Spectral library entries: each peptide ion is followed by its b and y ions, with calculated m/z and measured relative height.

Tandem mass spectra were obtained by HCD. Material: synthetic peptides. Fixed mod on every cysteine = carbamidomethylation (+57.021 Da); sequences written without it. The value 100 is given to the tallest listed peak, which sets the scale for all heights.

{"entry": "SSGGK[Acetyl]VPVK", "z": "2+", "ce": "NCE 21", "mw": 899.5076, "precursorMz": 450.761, "peakList": [[147.113, 10, "y1"], [175.071, 43, "b2"], [289.114, 1, "b4"], [306.708, 1, "y5++"], [335.218, 2, "y6++"], [343.234, 26, "y3"], [363.729, 17, "y7++"], [407.245, 26, "y8++"], [442.302, 4, "y4"], [459.220, 5, "b5"], [558.288, 9, "b6"], [612.408, 5, "y5"], [655.341, 1, "b7"], [669.429, 17, "y6"], [726.451, 100, "y7"], [754.409, 4, "b8"], [813.483, 6, "y8"]]}

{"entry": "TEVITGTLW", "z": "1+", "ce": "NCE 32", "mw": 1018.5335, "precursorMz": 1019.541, "peakList": [[205.097, 11, "y1"], [231.098, 73, "b2"], [318.181, 21, "y2"], [330.166, 100, "b3"], [443.250, 31, "b4"], [544.298, 11, "b5"], [577.298, 10, "y5"], [601.319, 7, "b6"], [690.382, 4, "y6"], [702.367, 12, "b7"]]}

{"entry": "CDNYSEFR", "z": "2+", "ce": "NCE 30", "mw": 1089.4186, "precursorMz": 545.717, "peakList": [[175.119, 21, "y1"], [276.065, 52, "b2"], [322.187, 63, "y2"], [390.108, 39, "b3"], [451.230, 27, "y3"], [538.262, 100, "y4"], [553.171, 8, "b4"], [701.325, 66, "y5"], [815.368, 93, "y6"], [930.395, 42, "y7"]]}

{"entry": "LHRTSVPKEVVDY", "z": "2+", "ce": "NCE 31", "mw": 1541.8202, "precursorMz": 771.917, "peakList": [[182.081, 5, "y1"], [251.150, 10, "b2"], [297.108, 11, "y2"], [347.703, 3, "b6++"], [396.177, 2, "y3"], [396.230, 6, "b7++"], [407.251, 5, "b3"], [460.277, 9, "b8++"], [524.799, 57, "b9++"], [574.333, 57, "b10++"], [595.331, 7, "b5"], [623.867, 24, "b11++"], [681.380, 26, "b12++"], [694.399, 100, "b6"], [715.375, 3, "y12++"], [791.452, 4, "b7"], [849.435, 13, "y7"], [919.547, 15, "b8"], [1048.590, 14, "b9"], [1147.658, 6, "b10"], [1292.684, 1, "y11"]]}

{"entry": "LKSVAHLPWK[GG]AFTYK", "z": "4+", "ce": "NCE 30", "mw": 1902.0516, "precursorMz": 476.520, "peakList": [[147.113, 35, "y1"], [242.186, 13, "b2"], [279.650, 4, "y4++"], [310.176, 41, "y2"], [318.695, 34, "b6++"], [375.237, 17, "b7++"], [411.224, 46, "y3"], [436.237, 7, "y6++"], [449.263, 4, "b11+++"], [498.286, 4, "b12+++"], [499.324, 5, "b5"], [516.803, 16, "b9++"], [554.631, 6, "y13+++"], [558.292, 72, "y4"], [577.803, 43, "y8++"], [597.330, 13, "y14+++"], [629.329, 100, "y5"], [634.345, 5, "y9++"], [636.383, 50, "b6"], [673.391, 5, "b11++"], [738.393, 9, "y11++"], [749.467, 26, "b7"], [871.467, 8, "y6"], [1057.547, 4, "y7"], [1154.599, 7, "y8"]]}

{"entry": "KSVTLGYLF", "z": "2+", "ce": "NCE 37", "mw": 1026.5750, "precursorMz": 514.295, "peakList": [[166.086, 100, "y1"], [216.134, 2, "b2"], [279.170, 20, "y2"], [315.203, 6, "b3"], [416.250, 5, "b4"], [529.334, 8, "b5"], [586.356, 30, "b6"], [713.387, 3, "y6"], [749.419, 37, "b7"], [862.503, 6, "b8"]]}

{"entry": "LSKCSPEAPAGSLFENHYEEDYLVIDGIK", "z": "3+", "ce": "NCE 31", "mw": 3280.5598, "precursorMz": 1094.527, "peakList": [[147.113, 33, "y1"], [201.123, 7, "b2"], [260.197, 9, "y2"], [317.218, 100, "y3"], [329.218, 11, "b3"], [432.245, 59, "y4"], [489.249, 63, "b4"], [545.329, 61, "y5"], [576.281, 37, "b5"], [644.398, 29, "y6"], [757.482, 12, "y7"], [797.393, 12, "y13++"], [802.376, 11, "b7"], [854.415, 9, "y14++"], [873.413, 26, "b8"], [920.545, 20, "y8"], [992.470, 9, "y16++"], [1035.572, 7, "y9"], [1041.503, 5, "b10"], [1098.525, 5, "b11"], [1121.039, 8, "y19++"], [1164.615, 15, "y10"], [1181.518, 9, "b21++"], [1185.557, 5, "b12"], [1205.084, 55, "y21++"], [1240.603, 23, "y22++"], [1263.050, 10, "b22++"], [1293.657, 23, "y11"], [1319.592, 8, "b23++"], [1353.650, 42, "y24++"], [1397.166, 14, "y25++"], [1445.709, 5, "b14"], [1456.721, 23, "y12"], [1477.182, 7, "y26++"], [1593.780, 9, "y13"], [1707.822, 8, "y14"], [1836.865, 5, "y15"]]}

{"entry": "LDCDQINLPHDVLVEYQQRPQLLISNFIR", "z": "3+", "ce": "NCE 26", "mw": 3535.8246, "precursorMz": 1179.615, "peakList": [[175.119, 5, "y1"], [389.149, 4, "b3"], [632.234, 11, "b5"], [678.909, 4, "y11++"], [745.319, 9, "b6"], [859.361, 12, "b7"], [888.499, 9, "y14++"], [953.021, 7, "y15++"], [972.445, 15, "b8"], [1002.555, 5, "y16++"], [1059.097, 5, "y17++"], [1108.631, 12, "y18++"], [1166.145, 12, "y19++"], [1206.557, 4, "b10"], [1234.674, 8, "y20++"], [1283.200, 100, "y21++"], [1339.742, 13, "y22++"], [1396.764, 32, "y23++"], [1453.306, 9, "y24++"]]}

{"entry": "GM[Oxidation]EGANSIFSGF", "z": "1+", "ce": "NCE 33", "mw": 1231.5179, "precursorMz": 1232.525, "peakList": [[166.086, 17, "y1"], [205.064, 61, "b2"], [223.108, 40, "y2"], [310.140, 24, "y3"], [334.107, 100, "b3"], [391.128, 39, "b4"], [457.208, 33, "y4"], [462.165, 60, "b5"], [570.292, 6, "y5"], [576.208, 32, "b6"], [663.240, 40, "b7"], [776.324, 14, "b8"], [923.393, 3, "b9"]]}

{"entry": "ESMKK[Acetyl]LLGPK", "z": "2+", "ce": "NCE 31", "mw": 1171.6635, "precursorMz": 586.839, "peakList": [[147.113, 12, "y1"], [217.082, 16, "b2"], [244.166, 43, "y2"], [301.187, 91, "y3"], [413.281, 43, "y7++"], [414.271, 35, "y4"], [476.217, 1, "b4"], [478.802, 60, "y8++"], [522.318, 79, "y9++"], [527.355, 42, "y5"], [646.323, 10, "b5"], [697.461, 100, "y6"], [759.407, 10, "b6"], [825.556, 66, "y7"], [872.491, 8, "b7"], [929.512, 9, "b8"], [956.596, 26, "y8"], [1026.565, 4, "b9"], [1043.628, 9, "y9"]]}

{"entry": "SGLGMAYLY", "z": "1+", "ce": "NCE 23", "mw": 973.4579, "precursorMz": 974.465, "peakList": [[295.165, 8, "y2"], [315.166, 4, "b4"], [446.207, 18, "b5"], [458.229, 7, "y3"], [517.244, 65, "b6"], [529.266, 10, "y4"], [660.306, 4, "y5"], [680.307, 96, "b7"], [793.391, 100, "b8"], [830.412, 4, "y7"]]}

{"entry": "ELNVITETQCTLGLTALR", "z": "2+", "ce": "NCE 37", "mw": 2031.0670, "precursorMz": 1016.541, "peakList": [[175.119, 33, "y1"], [243.134, 33, "b2"], [288.203, 9, "y2"], [357.177, 100, "b3"], [359.240, 13, "y3"], [456.245, 33, "b4"], [460.288, 22, "y4"], [569.329, 3, "b5"], [573.372, 5, "y5"], [630.393, 31, "y6"], [743.477, 12, "y7"], [844.525, 16, "y8"], [1004.556, 25, "y9"], [1132.614, 22, "y10"], [1233.662, 44, "y11"], [1362.705, 25, "y12"], [1402.688, 3, "b12"], [1463.752, 74, "y13"], [1576.836, 31, "y14"], [1675.905, 3, "y15"]]}

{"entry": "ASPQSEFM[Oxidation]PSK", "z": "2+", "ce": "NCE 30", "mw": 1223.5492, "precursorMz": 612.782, "peakList": [[147.113, 4, "y1"], [159.076, 3, "b2"], [234.145, 2, "y2"], [313.154, 3, "y5++"], [331.198, 16, "y3"], [478.233, 2, "y4"], [485.221, 2, "y8++"], [533.747, 100, "y9++"], [577.263, 4, "y10++"], [625.301, 5, "y5"], [754.344, 4, "y6"], [841.376, 28, "y7"], [969.435, 8, "y8"], [1066.487, 6, "y9"]]}